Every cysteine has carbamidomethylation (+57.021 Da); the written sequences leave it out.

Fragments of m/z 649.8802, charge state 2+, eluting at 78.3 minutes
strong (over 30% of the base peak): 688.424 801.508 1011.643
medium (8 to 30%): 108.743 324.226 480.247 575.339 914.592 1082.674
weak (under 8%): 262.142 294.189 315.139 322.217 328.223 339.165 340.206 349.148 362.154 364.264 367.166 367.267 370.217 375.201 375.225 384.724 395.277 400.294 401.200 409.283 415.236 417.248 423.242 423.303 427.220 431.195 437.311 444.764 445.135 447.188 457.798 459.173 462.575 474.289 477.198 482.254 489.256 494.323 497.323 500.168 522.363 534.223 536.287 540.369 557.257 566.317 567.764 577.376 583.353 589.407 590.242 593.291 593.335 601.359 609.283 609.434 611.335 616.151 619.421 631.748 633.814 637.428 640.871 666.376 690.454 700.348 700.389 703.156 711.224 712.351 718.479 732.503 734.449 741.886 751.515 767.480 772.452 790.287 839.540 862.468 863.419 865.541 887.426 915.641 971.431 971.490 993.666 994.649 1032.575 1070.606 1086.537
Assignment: ESAPLLLTVIDK
P(correct): 0.99
PTMs: none
Elemental formula: C59H103N13O19
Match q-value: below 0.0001
Protein match: Cadherin domain-containing protein (A0A8C9ZDM0)
Location: 481-492
Observed mass: 1297.746 Da
Peak annotations: 262.142 = y2, 324.226 = internal PLL, 328.223 = internal LLT, 367.166 = b4-H2O, 375.225 = y3, 437.311 = internal PLLL, 457.798 = y8++, 474.289 = y4, 480.247 = b5-H2O, 497.323 = y9-H2O++, 575.339 = y5, 593.335 = b6-H2O, 611.335 = b6, 637.428 = internal PLLLTV, 640.871 = p-H2O++, 688.424 = y6, 801.508 = y7, 914.592 = y8, 1011.643 = y9, 1082.674 = y10

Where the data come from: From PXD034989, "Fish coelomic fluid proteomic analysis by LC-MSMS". Peptides were produced with trypsin as the protease. Data acquired on timsTOF Pro.